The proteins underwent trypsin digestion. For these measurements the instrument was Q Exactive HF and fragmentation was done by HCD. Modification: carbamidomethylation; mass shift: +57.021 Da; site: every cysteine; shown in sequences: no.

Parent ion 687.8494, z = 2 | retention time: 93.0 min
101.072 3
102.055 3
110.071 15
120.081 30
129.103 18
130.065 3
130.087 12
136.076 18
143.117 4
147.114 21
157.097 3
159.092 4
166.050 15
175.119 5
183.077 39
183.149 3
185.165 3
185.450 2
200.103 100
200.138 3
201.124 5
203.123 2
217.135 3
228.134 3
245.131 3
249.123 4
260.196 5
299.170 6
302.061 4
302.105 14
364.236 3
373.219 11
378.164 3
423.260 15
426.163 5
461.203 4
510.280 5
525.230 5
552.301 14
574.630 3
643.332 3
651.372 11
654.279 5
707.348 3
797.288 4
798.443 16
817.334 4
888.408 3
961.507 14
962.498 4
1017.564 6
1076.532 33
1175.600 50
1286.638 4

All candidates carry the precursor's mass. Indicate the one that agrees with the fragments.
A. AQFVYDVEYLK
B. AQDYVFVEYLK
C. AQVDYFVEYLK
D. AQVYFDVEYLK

C (AQVDYFVEYLK).

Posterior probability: 0.99
Explained peaks: 147.11: y1 +K, 260.20: y2 +L, 423.26: y3 +Y, 552.30: y4 +E, 651.37: y5 +V, 798.44: y6 +F, 961.51: y7 +Y, 1076.53: y8 +D, 1175.60: y9 +V, 200.10: b2 +AQ, 299.17: b3 +V, 129.10: y1-H2O, 130.09: y1-NH3, 1286.64: y10-NH3, 643.33: y10-H2O++, 183.08: b2-NH3, 200.14: int. QV-CO, 228.13: int. QV, 378.16: int. VDY, 426.16: int. DYF, 101.07: imm(Q), 102.06: imm(E), 120.08: imm(F), 136.08: imm(Y)